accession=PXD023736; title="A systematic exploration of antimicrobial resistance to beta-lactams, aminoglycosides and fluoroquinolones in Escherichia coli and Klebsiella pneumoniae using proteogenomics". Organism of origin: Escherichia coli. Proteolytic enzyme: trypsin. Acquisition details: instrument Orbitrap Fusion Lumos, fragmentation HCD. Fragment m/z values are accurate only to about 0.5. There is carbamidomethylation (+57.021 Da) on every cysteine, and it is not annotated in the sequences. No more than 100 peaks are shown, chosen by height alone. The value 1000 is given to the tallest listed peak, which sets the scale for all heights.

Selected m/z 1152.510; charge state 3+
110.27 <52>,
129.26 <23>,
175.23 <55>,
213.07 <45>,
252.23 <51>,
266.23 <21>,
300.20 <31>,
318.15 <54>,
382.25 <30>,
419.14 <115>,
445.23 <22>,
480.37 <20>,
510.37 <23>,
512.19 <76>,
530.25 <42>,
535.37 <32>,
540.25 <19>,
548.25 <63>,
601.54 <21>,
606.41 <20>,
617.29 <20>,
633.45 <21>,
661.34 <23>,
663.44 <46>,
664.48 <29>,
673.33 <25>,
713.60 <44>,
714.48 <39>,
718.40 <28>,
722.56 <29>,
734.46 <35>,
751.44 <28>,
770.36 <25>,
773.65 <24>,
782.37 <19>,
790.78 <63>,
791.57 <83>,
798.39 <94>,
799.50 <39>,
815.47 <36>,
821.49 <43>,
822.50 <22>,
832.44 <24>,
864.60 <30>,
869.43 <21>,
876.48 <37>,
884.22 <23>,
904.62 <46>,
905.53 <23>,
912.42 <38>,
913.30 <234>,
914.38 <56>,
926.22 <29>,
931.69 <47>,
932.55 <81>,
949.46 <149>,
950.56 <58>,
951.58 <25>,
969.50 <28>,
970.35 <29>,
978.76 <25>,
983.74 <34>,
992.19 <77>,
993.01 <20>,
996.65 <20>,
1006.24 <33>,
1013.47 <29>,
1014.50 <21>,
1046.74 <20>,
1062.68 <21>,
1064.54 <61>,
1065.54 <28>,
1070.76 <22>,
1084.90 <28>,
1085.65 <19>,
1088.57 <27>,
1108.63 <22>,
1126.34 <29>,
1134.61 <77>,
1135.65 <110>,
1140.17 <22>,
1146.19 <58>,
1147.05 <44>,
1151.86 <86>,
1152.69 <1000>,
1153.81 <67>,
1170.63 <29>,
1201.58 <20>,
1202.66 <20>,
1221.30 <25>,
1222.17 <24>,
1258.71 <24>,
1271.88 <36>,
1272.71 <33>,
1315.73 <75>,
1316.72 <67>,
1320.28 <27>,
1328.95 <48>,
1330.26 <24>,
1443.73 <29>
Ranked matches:
1) [+42.0106]-STSDDIHNTTATGKCPFHQGGHDQSAGAGTTTR	99%
Mods: acetylation on the N-terminus
Chemical formula: C139H215N47O55S
Theoretical neutral mass: 3454.5192 Da
Intensity explained: 33%
Backbone bonds with an ion: 20 of 32
Species: Escherichia coli
Measured neutral mass: 3454.508 Da
Ion assignments: 175.23 -> y1 | 535.37 -> y5 | 606.41 -> y6 | 663.44 -> y7 | 734.46 -> y8 | 821.49 -> y9 | 949.46 -> y10 | 1064.54 -> y11 | 1201.58 -> y12 | 601.54 -> y12^2 | 1258.71 -> y13 | 1315.73 -> y14 | 1443.73 -> y15 | 722.56 -> y15^2 | 864.60 -> y17^2 | 913.30 -> y18^2 | 318.15 -> b3 | 548.25 -> b5 | 661.34 -> b6 | 798.39 -> b7 | 912.42 -> b8 | 1013.47 -> b9 | 300.20 -> b3-H2O | 530.25 -> b5-H2O | 770.36 -> a7 | 932.55 -> y27^3 or y10-NH3 | 110.27 -> immonium H | 799.50 -> b7 isotope | 822.50 -> y9 isotope | 950.56 -> y10 isotope | 1014.50 -> b9 isotope | 1065.54 -> y11 isotope | 1316.72 -> y14 isotope